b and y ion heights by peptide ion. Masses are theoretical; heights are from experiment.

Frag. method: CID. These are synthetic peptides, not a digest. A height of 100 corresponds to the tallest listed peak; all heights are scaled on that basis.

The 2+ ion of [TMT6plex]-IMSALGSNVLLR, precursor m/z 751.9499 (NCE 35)
288.203 3 y2
343.254 46 b1
436.272 3 y8^2+
471.790 3 y9^2+
474.295 32 b2
500.355 4 y4
561.327 26 b3
614.398 16 y5
632.364 61 b4
701.430 10 y6
745.448 9 b5
758.452 35 y7
802.469 15 b6
871.536 37 y8
889.501 8 b7
942.573 27 y9
1003.544 22 b8
1029.605 55 y10
1102.613 23 b9
1160.646 100 y11
1215.697 22 b10
1328.781 17 b11

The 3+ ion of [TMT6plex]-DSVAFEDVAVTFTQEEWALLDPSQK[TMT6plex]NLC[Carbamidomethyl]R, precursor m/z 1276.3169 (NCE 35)
432.229 1 b2
524.300 1 y6^2+
531.298 4 b3
562.277 2 y4
567.816 1 y7^2+
602.335 5 b4
616.343 100 y8^2+
673.856 4 y9^2+
730.398 2 y10^2+
749.403 5 b5
786.940 3 y11^2+
822.459 2 y12^2+
878.446 5 b6
915.498 4 y13^2+
919.534 4 y5
980.020 6 y14^2+
993.473 21 b7
1044.541 4 y15^2+
1047.593 4 y6
1092.541 17 b8
1108.570 4 y16^2+
1134.625 4 y7
1159.094 5 y17^2+
1163.578 15 b9
1231.678 52 y8
1232.628 38 y18^2+
1262.647 11 b10
1283.152 2 y19^2+
1332.686 4 y20^2+
1346.705 15 y9
1363.694 6 b11
1368.205 4 y21^2+
1417.739 19 y22^2+
1459.789 9 y10
1475.253 6 y23^2+
1510.763 4 b12
1539.774 7 y24^2+
1572.873 8 y11
1611.810 4 b13
1613.308 4 y25^2+
1633.337 2 b25^2+
1643.910 7 y12
1648.827 13 y26^2+
1690.359 2 b26^2+
1698.361 2 y27^2+
1739.869 2 b14
1741.877 11 y28^2+
1746.901 2 b27^2+
1826.916 6 b28^2+
1829.989 4 y13
1868.911 3 b15
1959.032 4 y14
1997.954 4 b16

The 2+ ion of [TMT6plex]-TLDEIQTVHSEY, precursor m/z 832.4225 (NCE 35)
331.218 2 b1
444.302 2 b2
488.740 1 y8^2+
535.215 43 y4
553.262 1 y9^2+
559.329 19 b3
634.283 74 y5
667.317 2 y11^2+
677.364 56 b10^2+
688.371 10 b4
735.331 10 y6
741.885 100 b11^2+
801.456 48 b5
863.389 2 y7
929.514 18 b6
976.473 4 y8
1030.562 19 b7
1105.516 11 y9
1129.630 61 b8
1220.543 3 y10
1266.689 4 b9
1333.627 2 y11